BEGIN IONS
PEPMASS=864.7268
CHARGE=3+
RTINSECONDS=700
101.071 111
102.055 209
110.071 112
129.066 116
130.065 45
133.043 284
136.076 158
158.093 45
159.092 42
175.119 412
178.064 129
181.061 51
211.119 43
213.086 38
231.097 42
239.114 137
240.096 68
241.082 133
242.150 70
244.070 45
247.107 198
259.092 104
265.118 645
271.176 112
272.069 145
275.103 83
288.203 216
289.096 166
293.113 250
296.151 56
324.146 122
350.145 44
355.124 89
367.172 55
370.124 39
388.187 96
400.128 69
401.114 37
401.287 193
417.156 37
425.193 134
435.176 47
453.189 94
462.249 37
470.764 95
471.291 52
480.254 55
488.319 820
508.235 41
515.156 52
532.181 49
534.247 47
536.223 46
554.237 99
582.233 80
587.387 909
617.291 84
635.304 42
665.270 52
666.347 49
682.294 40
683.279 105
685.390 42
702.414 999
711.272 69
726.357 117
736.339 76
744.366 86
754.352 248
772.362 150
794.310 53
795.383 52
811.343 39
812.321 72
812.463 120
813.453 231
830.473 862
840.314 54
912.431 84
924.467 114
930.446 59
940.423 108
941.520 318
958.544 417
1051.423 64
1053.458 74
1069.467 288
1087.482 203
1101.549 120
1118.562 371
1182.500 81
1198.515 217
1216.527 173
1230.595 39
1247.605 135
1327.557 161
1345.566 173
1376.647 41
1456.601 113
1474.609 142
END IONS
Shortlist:
* EYLQTHWEEEEC[+57.0215]QQDVSLLR	very strong, 99%
Modified residues: carbamidomethylation on C12
Share of listed intensity explained: 77%
Order taken from the database: E1-Y2, L3-T5, W7-E8, C12-Q13
Peak identities:
| m/z | ion |
|---|---|
| 101.071 | Imm-Q |
| 102.055 | a1 |
| 110.071 | Imm-H |
| 133.043 | Imm-C(cam) |
| 136.076 | Imm-Y |
| 158.093 | y1-NH3 |
| 159.092 | Imm-W |
| 175.119 | y1 |
| 211.119 | internal-TH-CO |
| 231.097 | internal-EE-CO |
| 239.114 | internal-TH |
| 241.082 | internal-EE-H2O |
| 242.150 | internal-LQ |
| 259.092 | internal-EE |
| 265.118 | a2 |
| 271.176 | y2-NH3 |
| 275.103 | b2-H2O |
| 288.203 | y2 |
| 289.096 | internal-C[+57.0215]Q |
| 293.113 | b2 |
| 296.151 | internal-HW-CO |
| 324.146 | internal-HW |
| 367.172 | internal-QTH |
| 388.187 | b3-H2O |
| 401.287 | y3 |
| 417.156 | internal-C[+57.0215]QQ |
| 425.193 | internal-THW |
| 435.176 | internal-HWE-H2O |
| 453.189 | internal-HWE |
| 470.764 | y8-H2O++ |
| 471.291 | y4-NH3 |
| 480.254 | internal-LQTH |
| 488.319 | y4 |
| 532.181 | internal-C[+57.0215]QQD |
| 554.237 | internal-THWE |
| 582.233 | internal-HWEE |
| 587.387 | y5 |
| 617.291 | b5-H2O |
| 635.304 | b5 |
| 685.390 | y6-NH3 |
| 702.414 | y6 |
| 744.366 | a6 |
| 754.352 | b6-H2O |
| 772.362 | b6 |
| 812.463 | y7-H2O |
| 813.453 | y7-NH3 |
| 830.473 | y7 |
| 940.423 | b7-H2O |
| 1069.467 | b8-H2O |
| 1087.482 | b8 |
| 1118.562 | y9 |
| 1198.515 | b9-H2O |
| 1216.527 | b9 |
| 1247.605 | y10 |
| 1327.557 | b10-H2O |
| 1345.566 | b10 |
| 1376.647 | y11 |
| 1456.601 | b11-H2O |
| 1474.609 | b11 |

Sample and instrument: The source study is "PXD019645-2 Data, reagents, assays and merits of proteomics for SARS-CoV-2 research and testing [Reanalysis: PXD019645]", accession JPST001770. Enzymatic digestion was performed using trypsin. The peptides were measured on Orbitrap Fusion Lumos.